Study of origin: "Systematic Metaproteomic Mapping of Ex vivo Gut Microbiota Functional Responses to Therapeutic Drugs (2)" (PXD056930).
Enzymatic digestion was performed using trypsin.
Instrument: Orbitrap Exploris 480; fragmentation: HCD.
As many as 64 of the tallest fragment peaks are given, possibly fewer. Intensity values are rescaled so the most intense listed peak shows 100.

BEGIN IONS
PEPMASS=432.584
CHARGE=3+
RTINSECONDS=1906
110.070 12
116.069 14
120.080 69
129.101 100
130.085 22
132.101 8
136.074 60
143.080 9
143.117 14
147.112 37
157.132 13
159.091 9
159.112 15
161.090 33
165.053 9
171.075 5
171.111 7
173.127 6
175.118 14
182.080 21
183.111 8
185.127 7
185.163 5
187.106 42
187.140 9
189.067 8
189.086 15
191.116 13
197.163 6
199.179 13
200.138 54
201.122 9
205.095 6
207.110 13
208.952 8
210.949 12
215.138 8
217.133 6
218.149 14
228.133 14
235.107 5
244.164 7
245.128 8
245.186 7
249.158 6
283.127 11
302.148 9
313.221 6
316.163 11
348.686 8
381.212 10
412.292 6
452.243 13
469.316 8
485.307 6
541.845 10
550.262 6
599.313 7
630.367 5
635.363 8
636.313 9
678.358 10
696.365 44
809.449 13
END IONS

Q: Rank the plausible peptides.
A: TSVAKLPFAYAK
Chance of being right: 99%

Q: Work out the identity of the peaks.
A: 120.08 (F immonium), 129.10 (y1-H2O), 130.09 (y1-NH3), 136.07 (Y immonium), 147.11 (y1), 161.09 (a2), 171.08 (b2-H2O), 189.09 (b2), 200.14 (y2-H2O), 201.12 (y2-NH3), 218.15 (y2), 313.22 (internal AKL), 316.16 (internal PFA), 348.69 (y6++), 381.21 (y3), 412.29 (internal VAKL), 452.24 (y4), 550.26 (internal PFAYA), 599.31 (y5), 696.37 (y6), 809.45 (y7)

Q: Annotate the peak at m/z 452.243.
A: m/z 452.243 is due to y4, that is, the last 4 residues (AYAK), charge 1+.

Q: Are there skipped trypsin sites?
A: 1, after K5.

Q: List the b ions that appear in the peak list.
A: b2.

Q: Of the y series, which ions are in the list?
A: y1, y2, y3, y4, y5, y6 and y7.